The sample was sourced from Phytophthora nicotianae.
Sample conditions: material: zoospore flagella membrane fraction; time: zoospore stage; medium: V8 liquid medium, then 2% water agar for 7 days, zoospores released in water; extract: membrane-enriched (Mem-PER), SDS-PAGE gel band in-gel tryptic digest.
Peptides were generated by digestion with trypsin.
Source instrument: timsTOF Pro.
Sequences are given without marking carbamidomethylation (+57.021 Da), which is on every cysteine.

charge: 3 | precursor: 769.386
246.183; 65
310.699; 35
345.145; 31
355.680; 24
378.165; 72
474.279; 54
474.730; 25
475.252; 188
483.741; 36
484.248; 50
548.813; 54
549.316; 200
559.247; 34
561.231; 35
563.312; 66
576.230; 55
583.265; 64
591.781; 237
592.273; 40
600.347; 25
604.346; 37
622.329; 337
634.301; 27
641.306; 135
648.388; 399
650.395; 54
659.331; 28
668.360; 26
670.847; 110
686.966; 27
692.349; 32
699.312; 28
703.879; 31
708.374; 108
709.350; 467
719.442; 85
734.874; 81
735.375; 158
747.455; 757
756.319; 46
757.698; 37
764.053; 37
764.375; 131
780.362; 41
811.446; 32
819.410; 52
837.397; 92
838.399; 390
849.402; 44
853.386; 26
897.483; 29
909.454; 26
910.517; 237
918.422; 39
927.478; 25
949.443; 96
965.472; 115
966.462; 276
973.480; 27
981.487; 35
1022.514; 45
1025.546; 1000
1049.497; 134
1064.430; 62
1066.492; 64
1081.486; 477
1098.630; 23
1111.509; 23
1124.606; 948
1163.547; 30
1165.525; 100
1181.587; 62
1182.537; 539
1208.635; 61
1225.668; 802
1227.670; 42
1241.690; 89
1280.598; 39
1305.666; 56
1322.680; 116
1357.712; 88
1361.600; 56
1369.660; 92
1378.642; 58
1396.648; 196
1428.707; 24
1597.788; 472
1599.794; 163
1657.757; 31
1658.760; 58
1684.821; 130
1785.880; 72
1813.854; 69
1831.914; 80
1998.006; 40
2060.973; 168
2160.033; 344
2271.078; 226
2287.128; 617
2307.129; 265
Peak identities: 246.183: y2 +VK; 475.252: y4 +NN[Deamidated]; 622.329: y5 +F; 709.350: y6 +S; 838.399: y7 +E; 966.462: y8 +Q; 483.741: y8++; 1081.486: y9 +D; 1182.537: y10 +T; 591.781: y10++; 641.306: y11++ +V; 1396.648: y12 +D; 780.362: y13++ +Y; 1658.760: y14 +V; 549.316: b6; 648.388: b7 +V; 747.455: b8 +V; 910.517: b9 +Y; 1025.546: b10 +D; 1124.606: b11 +V; 1225.668: b12 +T; 670.847: b13++ +D; 734.874: b14++ +Q; 1597.788: b15 +E; 1684.821: b16 +S; 1831.914: b17 +F; 973.480: b18++ +N; 2060.973: b19 +N[Deamidated]; 2160.033: b20 +V; 949.443: y8-NH3; 474.730: y8-H2O++; 1165.525: y10-NH3; 583.265: y10-NH3++; 1378.642: y12-H2O; 1322.680: b13-H2O; 1813.854: b17-H2O; 345.145: internal TDQ; 378.165: internal VYD
Top candidate: GAHGIIVVYDVTDQESFNN[Deamidated]VK, 75%; or GAHGIIVVYDVTDQESFN[Deamidated]NVK, 25%
Neutral mass: 2305.136 Da